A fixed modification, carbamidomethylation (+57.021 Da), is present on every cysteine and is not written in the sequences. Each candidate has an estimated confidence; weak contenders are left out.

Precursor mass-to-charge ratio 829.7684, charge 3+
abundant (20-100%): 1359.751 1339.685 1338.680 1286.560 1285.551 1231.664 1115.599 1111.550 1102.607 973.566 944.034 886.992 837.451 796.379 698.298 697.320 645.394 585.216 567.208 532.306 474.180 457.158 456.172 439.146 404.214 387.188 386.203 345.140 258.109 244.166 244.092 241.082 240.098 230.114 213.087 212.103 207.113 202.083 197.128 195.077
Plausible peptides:
1. QETDQLVSNLKEENTLLKQEK, high
Modifications: none | Molecular formula: C105H179N29O40 | Calculated mass: 2486.2864 Da | Mass error: -1.2 ppm | Matched intensity: 70% | Bond coverage: 11 of 20 | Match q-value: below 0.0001 | Species: Mus musculus | Observed mass: 2486.283 Da | Stretches of unproven order: Q1-E2, T3-D4, Q5-L6, S8-L10, N14-L16, Q19-K21
Identified fragments: {"int SN": 202.083, "a2": 230.114, "b2-H2O": 240.098, "b2-NH3": 241.082, "int DQ": 244.092, "b2": 258.109, "int TDQ": 345.140, "y3-H2O": 386.203, "y3-NH3": 387.188, "y3": 404.214, "b4-H2O": 456.172, "b4-NH3": 457.158, "b4": 474.180, "y4": 532.306, "b5-NH3": 585.216, "y5": 645.394, "b6-H2O": 697.320, "b6-NH3": 698.298, "b7-H2O": 796.379, "y14++": 837.451, "y15++": 886.992, "y8": 973.566, "y9": 1102.607, "y19++": 1115.599, "y10": 1231.664, "y11": 1359.751}

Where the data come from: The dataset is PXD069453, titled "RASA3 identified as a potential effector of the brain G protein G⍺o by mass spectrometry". Taxonomy: Mus musculus. Sample details: material: whole brain lysate immunoprecipitate; treatment: anti-Gαo IP, GTPγS; dose: 100 µM nucleotide; extract: gel plug in-gel tryptic digest. The digestion used trypsin. Spectra from Q Exactive Plus.